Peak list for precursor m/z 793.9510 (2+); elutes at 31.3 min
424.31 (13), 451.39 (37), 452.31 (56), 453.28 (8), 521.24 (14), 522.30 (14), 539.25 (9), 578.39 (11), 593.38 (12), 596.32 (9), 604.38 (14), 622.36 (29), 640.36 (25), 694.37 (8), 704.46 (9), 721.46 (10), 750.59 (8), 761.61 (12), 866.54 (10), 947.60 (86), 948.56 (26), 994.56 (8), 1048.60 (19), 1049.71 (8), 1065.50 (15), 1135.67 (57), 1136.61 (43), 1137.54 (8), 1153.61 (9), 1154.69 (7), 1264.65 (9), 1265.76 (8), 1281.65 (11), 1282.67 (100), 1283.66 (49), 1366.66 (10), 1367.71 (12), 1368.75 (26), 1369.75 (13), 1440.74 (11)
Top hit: [iTRAQ8plex]-FSTPEQAAK[iTRAQ8plex]
Assignment confidence: very high, 99%
PTMs: an iTRAQ 8-plex tag on the N-terminus and an iTRAQ 8-plex tag on K9
Formula: C57[13C]14H115N17[15N]2O21
Intensity explained: 54%
Fragment ions: 424.31 a1+, 451.39 y1+, 452.31 b1+, 453.28 b1+ isotope, 521.24 b2-H2O+, 539.25 b2+, 593.38 y3+, 622.36 b3-H2O+, 640.36 b3+, 704.46 y4-NH3+, 721.46 y4+, 866.54 b5+, 947.60 y6+, 948.56 y6+ isotope, 994.56 b6+, 1048.60 y7+, 1049.71 y7+ isotope, 1065.50 b7+, 1135.67 y8+

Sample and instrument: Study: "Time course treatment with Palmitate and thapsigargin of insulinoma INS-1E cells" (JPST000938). The biological source of the sample is Rattus rattus. Sample details: material: INS-1E insulinoma cells; strain: INS-1E. Protease: trypsin. Recorded with CID fragmentation (instrument: LTQ Orbitrap Velos). Fragment m/z values are accurate only to about 0.5.